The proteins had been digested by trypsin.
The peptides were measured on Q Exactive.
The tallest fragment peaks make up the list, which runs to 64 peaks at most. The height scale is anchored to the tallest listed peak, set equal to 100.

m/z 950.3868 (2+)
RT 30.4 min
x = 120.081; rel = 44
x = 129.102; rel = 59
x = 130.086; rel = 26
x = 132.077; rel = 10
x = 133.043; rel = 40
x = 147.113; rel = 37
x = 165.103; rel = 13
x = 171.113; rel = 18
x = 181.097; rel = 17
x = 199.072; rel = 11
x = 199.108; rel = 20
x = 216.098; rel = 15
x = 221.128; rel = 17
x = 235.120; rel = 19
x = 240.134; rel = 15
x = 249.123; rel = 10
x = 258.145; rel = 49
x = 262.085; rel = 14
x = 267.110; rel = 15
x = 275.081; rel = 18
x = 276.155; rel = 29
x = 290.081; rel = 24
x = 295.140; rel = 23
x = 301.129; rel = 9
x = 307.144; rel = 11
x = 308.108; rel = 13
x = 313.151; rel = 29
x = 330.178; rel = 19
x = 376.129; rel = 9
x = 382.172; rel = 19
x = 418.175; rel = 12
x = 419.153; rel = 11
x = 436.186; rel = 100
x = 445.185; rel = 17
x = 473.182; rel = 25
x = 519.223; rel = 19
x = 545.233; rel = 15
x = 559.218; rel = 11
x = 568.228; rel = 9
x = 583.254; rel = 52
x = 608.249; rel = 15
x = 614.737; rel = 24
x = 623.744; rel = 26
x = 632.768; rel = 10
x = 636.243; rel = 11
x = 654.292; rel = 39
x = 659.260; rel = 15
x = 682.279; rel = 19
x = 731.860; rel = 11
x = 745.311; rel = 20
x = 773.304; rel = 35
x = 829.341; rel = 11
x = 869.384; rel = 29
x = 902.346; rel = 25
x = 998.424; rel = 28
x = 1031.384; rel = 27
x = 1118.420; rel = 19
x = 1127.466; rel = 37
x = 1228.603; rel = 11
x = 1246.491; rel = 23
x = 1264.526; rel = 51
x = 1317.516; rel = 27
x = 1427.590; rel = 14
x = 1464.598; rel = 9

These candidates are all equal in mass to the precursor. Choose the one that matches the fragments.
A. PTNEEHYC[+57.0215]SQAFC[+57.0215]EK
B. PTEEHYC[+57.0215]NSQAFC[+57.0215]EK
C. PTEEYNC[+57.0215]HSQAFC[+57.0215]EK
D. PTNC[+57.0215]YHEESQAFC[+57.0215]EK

D fits best.

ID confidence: secure, 99%
Identified fragments:
imm F	120.081
y1-H2O	129.102
y1-NH3	130.086
imm C(cam)	133.043
y1	147.113
a2	171.113
b2-H2O	181.097
b2	199.108
TN internal	216.098
y2-H2O	258.145
C[+57.0215]E-CO internal	262.085
HE internal	267.110
NC[+57.0215] internal	275.081
y2	276.155
C[+57.0215]E internal	290.081
b3-H2O	295.140
YH internal	301.129
FC[+57.0215] internal	308.108
b3	313.151
TNC[+57.0215] internal	376.129
y3-H2O	418.175
y3	436.186
a4	445.185
b4	473.182
YHEE internal	559.218
y4	583.254
a5	608.249
b10-H2O 2+	614.737
b10 2+	623.744
y10 2+	632.768
b5	636.243
y5	654.292
b11 2+	659.260
a6	745.311
b6	773.304
y7	869.384
b7	902.346
y8	998.424
b8	1031.384
b9	1118.420
y9	1127.466
y10	1264.526
b11	1317.516
y11	1427.590